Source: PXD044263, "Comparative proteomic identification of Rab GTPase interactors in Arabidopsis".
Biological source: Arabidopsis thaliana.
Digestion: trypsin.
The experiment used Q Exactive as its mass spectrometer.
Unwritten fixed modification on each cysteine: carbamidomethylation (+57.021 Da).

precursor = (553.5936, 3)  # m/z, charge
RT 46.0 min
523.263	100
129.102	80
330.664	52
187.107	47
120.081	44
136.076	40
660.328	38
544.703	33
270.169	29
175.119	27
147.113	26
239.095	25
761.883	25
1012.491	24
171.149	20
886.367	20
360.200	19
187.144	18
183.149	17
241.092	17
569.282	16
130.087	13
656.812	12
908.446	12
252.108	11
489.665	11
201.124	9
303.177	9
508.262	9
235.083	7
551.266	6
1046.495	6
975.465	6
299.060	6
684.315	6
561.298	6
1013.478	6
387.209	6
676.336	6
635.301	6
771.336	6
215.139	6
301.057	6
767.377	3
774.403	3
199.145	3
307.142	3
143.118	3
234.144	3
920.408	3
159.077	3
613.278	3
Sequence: DVNHFASDIHYQGR, near certain, 99%
Mods: none | Elemental formula: C72H103N23O23 | Theoretical neutral mass: 1657.7597 Da | Intensity explained: 49% | Bond coverage: 8 of 13 | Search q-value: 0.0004 | Measured neutral mass: 1657.759 Da | Residues the ladder does not order: D1-F5, Q12-G13
Assignments:
- F immonium, 120.08
- Y immonium, 136.08
- int AS, 159.08
- y1, 175.12
- a2, 187.11
- int NH, 252.11
- b5++, 307.14
- y5++, 330.66
- y3, 360.20
- y6++, 387.21
- y4, 523.26
- b5, 613.28
- y11-H2O++, 656.81
- y5, 660.33
- b6, 684.32
- b7, 771.34
- b8, 886.37
- y8, 975.47
- y9, 1046.50